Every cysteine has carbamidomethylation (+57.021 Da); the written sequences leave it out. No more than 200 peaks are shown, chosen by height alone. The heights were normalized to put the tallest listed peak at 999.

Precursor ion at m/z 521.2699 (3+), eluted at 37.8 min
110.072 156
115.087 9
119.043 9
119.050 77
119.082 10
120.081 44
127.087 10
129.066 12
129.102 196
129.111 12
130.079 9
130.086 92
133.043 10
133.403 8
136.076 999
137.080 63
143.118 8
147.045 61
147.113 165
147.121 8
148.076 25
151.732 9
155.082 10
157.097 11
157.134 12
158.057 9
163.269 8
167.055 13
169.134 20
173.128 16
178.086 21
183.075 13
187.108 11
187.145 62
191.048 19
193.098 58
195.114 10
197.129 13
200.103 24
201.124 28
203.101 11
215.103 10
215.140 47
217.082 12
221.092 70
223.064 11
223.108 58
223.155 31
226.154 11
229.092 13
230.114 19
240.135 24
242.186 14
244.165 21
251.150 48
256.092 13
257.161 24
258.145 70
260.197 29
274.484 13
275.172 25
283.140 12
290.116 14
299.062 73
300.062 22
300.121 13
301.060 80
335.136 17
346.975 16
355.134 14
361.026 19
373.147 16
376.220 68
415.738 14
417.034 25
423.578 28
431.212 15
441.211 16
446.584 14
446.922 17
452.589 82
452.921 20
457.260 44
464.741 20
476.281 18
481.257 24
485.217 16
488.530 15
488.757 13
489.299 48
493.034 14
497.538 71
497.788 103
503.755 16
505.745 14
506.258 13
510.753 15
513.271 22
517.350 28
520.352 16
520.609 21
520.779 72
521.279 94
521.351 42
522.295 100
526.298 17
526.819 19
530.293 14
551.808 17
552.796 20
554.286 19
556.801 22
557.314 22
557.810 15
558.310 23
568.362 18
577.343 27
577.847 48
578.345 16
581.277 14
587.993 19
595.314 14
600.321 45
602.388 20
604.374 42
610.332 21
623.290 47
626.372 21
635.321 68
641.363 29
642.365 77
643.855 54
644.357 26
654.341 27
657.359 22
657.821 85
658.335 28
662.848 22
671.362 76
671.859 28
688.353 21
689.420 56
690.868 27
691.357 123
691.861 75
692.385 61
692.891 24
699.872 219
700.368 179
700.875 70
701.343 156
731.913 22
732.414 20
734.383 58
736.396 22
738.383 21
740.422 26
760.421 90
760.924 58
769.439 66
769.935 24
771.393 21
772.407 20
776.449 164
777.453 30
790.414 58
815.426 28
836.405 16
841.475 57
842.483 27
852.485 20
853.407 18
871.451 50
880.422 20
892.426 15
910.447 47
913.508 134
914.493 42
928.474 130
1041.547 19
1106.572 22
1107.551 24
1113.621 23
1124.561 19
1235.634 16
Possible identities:
1. YGNNSLHSSLLTQK 0.99
Elemental formula: C67H108N20O23 | Theoretical neutral mass: 1560.7896 Da | Explained intensity: 47% | Bond coverage: 12 of 13 | Precursor neutral mass: 1560.788 Da | Stretches of unproven order: S5-L6
Fragment matches: Imm-H at 110.07, y1-H2O at 129.10, y1-NH3 at 130.09, Imm-Y at 136.08, Imm-Y 13C at 137.08, y1 at 147.11, int(SL-CO) at 173.13, int(LT-CO) at 187.15, a2 at 193.10, int(LT-H2O) at 197.13, int(SL) at 201.12, int(LT) at 215.14, b2 at 221.09, int(LH-CO) at 223.16, int(NN) at 229.09, int(TQ) at 230.11, int(LH) at 251.15, y2-H2O at 257.16, y2-NH3 at 258.15, y2 at 275.17, b3 at 335.14, int(GNNS) at 373.15, y3 at 376.22, y8^2+ at 457.26, y4 at 489.30, y10^2+ at 557.31, y10^2+ 13C at 557.81, y5 at 602.39, b12-H2O^2+ at 635.32, y12-NH3^2+ at 662.85, y12^2+ at 671.36, y12^2+ 13C at 671.86, y6 at 689.42, y13-H2O^2+ at 690.87, y13-NH3^2+ at 691.36, y13-NH3^2+ 13C at 691.86, y13^2+ at 699.87, y13^2+ 13C at 700.37, y13^2+ 13C2 at 700.88, y7 at 776.45, y7 13C at 777.45, y8 at 913.51, y10 at 1113.62

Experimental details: This sample is of Homo sapiens origin. Sample conditions: strain: U2OS; treatment: hydroxyurea; time: 2 h; extract: His10-SUMO-2 conjugate purification (denaturing). The peptides come from proteins digested with trypsin. Fragmentation technique: HCD.